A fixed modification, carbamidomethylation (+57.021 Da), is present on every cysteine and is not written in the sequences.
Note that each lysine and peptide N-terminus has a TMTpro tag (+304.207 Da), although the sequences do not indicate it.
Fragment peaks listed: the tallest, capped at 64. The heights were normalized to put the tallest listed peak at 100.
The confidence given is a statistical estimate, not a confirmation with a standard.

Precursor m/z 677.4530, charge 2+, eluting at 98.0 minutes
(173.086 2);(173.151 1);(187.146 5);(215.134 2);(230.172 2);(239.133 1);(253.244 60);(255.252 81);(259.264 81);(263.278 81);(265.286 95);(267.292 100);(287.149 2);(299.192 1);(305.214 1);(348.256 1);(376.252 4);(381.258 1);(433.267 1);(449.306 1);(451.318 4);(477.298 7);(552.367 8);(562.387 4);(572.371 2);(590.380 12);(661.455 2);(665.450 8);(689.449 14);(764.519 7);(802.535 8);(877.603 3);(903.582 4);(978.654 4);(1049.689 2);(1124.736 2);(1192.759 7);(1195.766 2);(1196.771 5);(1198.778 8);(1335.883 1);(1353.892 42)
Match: ATIVLTK (fairly confident)
Monoisotopic mass: 1352.8888 Da
Backbone bonds with an ion: 6 of 6
Precursor neutral mass: 1352.891 Da
Termini: one end was not made by the enzyme
What each peak is: y1+ 451.318 | y2+ 552.367 | y3+ 665.450 | y4+ 764.519 | y5+ 877.603 | y6+ 978.654 | b1+ 376.252 | b2+ 477.298 | b3+ 590.380 | b4+ 689.449 | b5+ 802.535 | b6+ 903.582 | b3-H2O+ 572.371 | a1+ 348.256 | a2+ 449.306 | a3+ 562.387 | a4+ 661.455 | parent+ 1353.892 | cleaved tag 305.214

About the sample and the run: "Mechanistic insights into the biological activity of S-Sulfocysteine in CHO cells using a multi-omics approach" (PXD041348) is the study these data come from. Species: Cricetulus griseus. Sample details: run type: fraction series; strain: CHO-K1 GS; material: cells; extract: tryptic peptides, high pH reversed-phase fraction; fraction: fraction 4. The sample was digested using trypsin. Instrument: timsTOF Pro.